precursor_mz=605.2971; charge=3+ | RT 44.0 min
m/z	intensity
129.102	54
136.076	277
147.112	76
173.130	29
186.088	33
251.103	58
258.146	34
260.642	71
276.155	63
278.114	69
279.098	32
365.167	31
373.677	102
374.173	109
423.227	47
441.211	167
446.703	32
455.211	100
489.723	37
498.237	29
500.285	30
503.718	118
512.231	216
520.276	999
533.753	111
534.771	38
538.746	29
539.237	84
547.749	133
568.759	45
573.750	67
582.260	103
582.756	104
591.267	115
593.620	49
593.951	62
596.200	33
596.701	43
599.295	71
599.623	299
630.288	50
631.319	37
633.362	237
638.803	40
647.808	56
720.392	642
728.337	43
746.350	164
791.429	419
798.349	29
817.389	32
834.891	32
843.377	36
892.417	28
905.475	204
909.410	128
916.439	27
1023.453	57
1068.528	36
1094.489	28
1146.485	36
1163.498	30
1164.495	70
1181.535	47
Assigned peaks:
147.112 y1 +K
276.155 y2 +E
423.227 y3 +F
520.276 y4 +P
260.642 y4++
633.362 y5 +I
720.392 y6 +S
791.429 y7 +A
905.475 y8 +N
1068.528 y9 +Y
534.771 y9++
129.102 b2++ +KK
500.285 b4 +NE
631.319 b5 +M
746.350 b6 +D
373.677 b6++
909.410 b7 +Y
455.211 b7++
1023.453 b8 +N
512.231 b8++
1094.489 b9 +A
547.749 b9++
1181.535 b10 +S
591.267 b10++
647.808 b11++ +I
258.146 y2-H2O
834.891 y14-NH3++
728.337 b6-H2O
365.167 b6-NH3++
446.703 b7-NH3++
503.718 b8-NH3++
538.746 b9-H2O++
539.237 b9-NH3++
1164.495 b10-NH3
582.260 b10-H2O++
582.756 b10-NH3++
638.803 b11-H2O++
599.295 parent-H2O+++
599.623 parent-NH3+++
186.088 int(NA)
251.103 int(DY-CO)
278.114 int(YN)
279.098 int(DY)
374.173 int(PFE)
136.076 immonium Y
Proposed sequence: KKNEMDYNASIPFEK (near certain)
Chemical formula: C80H124N20O26S
Intensity explained: 86%
Bond coverage: 12 of 14
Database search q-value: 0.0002
Protein match: Pre-mRNA-splicing factor cdc5 (cdc5, P39964)
Protein positions: 215-229
Observed mass: 1812.869 Da
Residues whose order the peaks leave open: N3-E4

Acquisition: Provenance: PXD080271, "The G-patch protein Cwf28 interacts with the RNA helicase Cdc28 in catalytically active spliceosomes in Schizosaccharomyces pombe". This one is from Schizosaccharomyces pombe. Sample conditions: strain: h- cwf28-TAP::KanMX4; genotype: Cwf28 C-terminally TAP-tagged; material: tandem affinity purification eluate from cells; treatment: bait: Cwf28-TAP; medium: YE + 5S, 32 °C; extract: tandem affinity purification, tryptic digest. Enzyme used for proteolysis: trypsin. Mass spectrometer: LTQ Orbitrap Elite. Fragmentation method: HCD.